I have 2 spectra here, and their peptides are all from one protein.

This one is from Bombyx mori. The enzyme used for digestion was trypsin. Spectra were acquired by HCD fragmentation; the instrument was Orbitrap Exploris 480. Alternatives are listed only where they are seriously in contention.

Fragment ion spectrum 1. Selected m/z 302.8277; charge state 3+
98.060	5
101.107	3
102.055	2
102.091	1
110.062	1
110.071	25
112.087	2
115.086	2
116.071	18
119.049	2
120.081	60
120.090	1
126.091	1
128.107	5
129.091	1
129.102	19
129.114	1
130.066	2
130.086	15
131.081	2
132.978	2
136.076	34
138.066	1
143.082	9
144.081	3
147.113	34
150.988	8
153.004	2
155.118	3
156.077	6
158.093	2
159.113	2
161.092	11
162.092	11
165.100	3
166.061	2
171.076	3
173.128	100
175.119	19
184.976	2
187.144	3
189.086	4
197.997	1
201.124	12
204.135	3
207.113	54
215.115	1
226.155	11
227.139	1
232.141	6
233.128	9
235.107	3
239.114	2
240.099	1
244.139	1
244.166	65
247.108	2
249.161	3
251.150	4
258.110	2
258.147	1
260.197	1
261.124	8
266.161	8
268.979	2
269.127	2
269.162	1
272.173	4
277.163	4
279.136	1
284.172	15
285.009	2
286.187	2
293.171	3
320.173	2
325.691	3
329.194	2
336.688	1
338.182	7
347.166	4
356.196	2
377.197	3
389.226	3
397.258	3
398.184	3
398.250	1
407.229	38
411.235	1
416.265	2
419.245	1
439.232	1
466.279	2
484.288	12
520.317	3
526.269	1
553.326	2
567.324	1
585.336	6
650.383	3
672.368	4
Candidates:
#1 SFSTSLHK | 0.99
Labelled peaks: [(147.113, "y1 +K"), (284.172, "y2 +H"), (397.258, "y3 +L"), (484.288, "y4 +S"), (585.336, "y5 +T"), (293.171, "y5++"), (672.368, "y6 +S"), (336.688, "y6++"), (235.107, "b2 +SF"), (129.102, "y1-H2O"), (130.086, "y1-NH3"), (266.161, "y2-H2O"), (466.279, "y4-H2O"), (567.324, "y5-H2O"), (207.113, "a2"), (320.173, "int(SLH-H2O)"), (338.182, "int(SLH)"), (439.232, "int(TSLH)"), (101.107, "immonium K"), (110.071, "immonium H"), (120.081, "immonium F")]

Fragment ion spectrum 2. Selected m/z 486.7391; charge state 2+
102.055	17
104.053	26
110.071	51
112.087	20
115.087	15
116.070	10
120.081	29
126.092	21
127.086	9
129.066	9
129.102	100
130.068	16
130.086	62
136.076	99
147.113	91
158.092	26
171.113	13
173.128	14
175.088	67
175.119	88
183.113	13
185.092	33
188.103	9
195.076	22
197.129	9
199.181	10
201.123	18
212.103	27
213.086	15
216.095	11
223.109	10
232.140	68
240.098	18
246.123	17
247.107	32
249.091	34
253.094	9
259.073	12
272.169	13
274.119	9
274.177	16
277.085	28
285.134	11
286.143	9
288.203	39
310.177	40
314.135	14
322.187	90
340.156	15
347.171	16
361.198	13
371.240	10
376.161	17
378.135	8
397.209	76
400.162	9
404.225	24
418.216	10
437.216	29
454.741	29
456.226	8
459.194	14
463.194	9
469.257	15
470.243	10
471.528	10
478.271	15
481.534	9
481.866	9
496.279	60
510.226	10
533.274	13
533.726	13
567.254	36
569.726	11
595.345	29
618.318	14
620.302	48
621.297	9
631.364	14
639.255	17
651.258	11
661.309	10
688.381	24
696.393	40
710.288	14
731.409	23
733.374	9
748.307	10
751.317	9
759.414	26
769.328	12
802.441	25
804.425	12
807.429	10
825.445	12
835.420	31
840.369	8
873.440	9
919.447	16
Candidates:
#1 M[Oxidation]ETVVSYK | 0.99
Labelled peaks: [(147.113, "y1 +K"), (310.177, "y2 +Y"), (397.209, "y3 +S"), (496.279, "y4 +V"), (595.345, "y5 +V"), (696.393, "y6 +T"), (825.445, "y7 +E"), (277.085, "b2 +M[Oxidation]E"), (378.135, "b3 +T"), (129.102, "y1-H2O"), (130.086, "y1-NH3"), (478.271, "y4-H2O"), (807.429, "y7-H2O"), (213.086, "b2-CH4SO"), (259.073, "b2-H2O"), (314.135, "b3-CH4SO"), (459.194, "b4-H2O"), (249.091, "a2"), (454.741, "parent-CH4SO++"), (102.055, "immonium E"), (104.053, "immonium M"), (136.076, "immonium Y")]

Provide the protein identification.
HORMA domain-containing protein (A0A8R2AHF2).

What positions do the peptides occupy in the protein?
SFSTSLHK (189-196), METVVSYK (197-204).

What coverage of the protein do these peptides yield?
In residues: 16 of 207, or 8%.